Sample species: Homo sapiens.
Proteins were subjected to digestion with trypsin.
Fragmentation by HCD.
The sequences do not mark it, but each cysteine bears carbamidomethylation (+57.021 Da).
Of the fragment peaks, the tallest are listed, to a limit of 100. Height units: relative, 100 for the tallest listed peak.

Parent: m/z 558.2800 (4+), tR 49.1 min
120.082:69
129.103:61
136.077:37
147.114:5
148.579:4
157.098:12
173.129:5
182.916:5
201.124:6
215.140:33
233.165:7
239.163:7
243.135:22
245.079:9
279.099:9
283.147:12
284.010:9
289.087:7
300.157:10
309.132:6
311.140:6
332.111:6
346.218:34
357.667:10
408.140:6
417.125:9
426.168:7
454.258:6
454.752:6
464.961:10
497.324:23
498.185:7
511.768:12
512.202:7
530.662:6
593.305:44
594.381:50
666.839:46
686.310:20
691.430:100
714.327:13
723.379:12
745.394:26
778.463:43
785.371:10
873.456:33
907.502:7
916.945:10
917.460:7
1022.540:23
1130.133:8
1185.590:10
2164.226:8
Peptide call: GVLEGDDVLFYDESPPPRPK
Assignment confidence: fairly confident
Mods: none
Monoisotopic mass: 2229.0954 Da
Matched intensity: 77%
From protein: Protein MCM10 homolog (MCM10, Q7L590)
Protein positions: 631-650
Neutral mass: 2229.091 Da
Stretches of unproven order: G1-V2, L3-D7, P17-P19
Fragment ions:
- 691.430: y(6)+
- 120.082: Imm-F
- 129.103: a(2)+
- 594.381: y(5)+
- 666.839: y(11)++
- 593.305: y(10)++
- 778.463: y(7)+
- 136.077: Imm-Y
- 346.218: y(6)++
- 215.140: int(LE-CO)
- 497.324: y(4)+
- 1022.540: y(9)+
- 243.135: int(LE)
- 686.310: b(7)+
- 157.098: b(2)+
- 283.147: int(FY-CO)
- 511.768: y(9)++
- 723.379: y(12)++
- 785.371: b(8)+
- 300.157: int(LEG)
- 1185.590: y(10)+
- 245.079: int(DE)
- 279.099: int(YD)
- 907.502: y(8)+
- 426.168: int(FYD)
- 408.140: int(YDE)
- 454.258: y(8)++
- 311.140: int(FY)
- 332.111: int(DES)
- 147.114: y(1)+